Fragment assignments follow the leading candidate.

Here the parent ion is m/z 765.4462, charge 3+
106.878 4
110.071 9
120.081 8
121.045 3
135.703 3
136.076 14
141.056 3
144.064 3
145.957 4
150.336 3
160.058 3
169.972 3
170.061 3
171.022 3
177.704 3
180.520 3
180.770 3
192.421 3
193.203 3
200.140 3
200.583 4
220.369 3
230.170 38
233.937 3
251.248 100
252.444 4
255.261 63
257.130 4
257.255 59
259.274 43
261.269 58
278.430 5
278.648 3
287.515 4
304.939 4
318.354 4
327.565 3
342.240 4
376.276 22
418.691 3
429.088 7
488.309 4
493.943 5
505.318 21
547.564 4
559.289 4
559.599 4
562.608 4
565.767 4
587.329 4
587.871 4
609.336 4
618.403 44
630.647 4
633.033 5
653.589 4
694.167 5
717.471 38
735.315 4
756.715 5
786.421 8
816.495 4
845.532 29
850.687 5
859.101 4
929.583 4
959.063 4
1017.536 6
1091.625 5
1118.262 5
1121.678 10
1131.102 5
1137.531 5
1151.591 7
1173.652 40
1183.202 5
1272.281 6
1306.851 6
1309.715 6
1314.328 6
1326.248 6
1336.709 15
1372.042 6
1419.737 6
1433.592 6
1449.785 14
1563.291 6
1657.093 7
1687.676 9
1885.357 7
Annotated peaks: 376.276: y1, 505.318: y2, 618.403: y3, 717.471: y4, 845.532: y5, 1121.678: y7, 816.495: b3, 929.583: b4, 1173.652: b6, 587.329: b6^2, 1336.709: b7, 136.076: imm(Y), 230.170: cleaved tag
Suggested sequence: (tmt)-DK(tmt)NLEDYIQVLEK(tmt) (confidence 0.99)
Formula: C95[13C]12H175N20[15N]3O31 | Theoretical neutral mass: 2293.3138 Da | Measured neutral mass: 2293.317 Da

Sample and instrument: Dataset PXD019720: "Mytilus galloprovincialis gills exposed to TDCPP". The sample derives from Mytilus galloprovincialis. Sample conditions: run type: fraction series; material: gills; mixed conditions: control, solvent control (acetone) and TDCPP 10 µg/L at 7 and 28 days; extract: high pH reversed-phase peptide fraction; fraction: fraction 5. The digesting enzyme was trypsin. Spectra from LTQ Orbitrap Elite.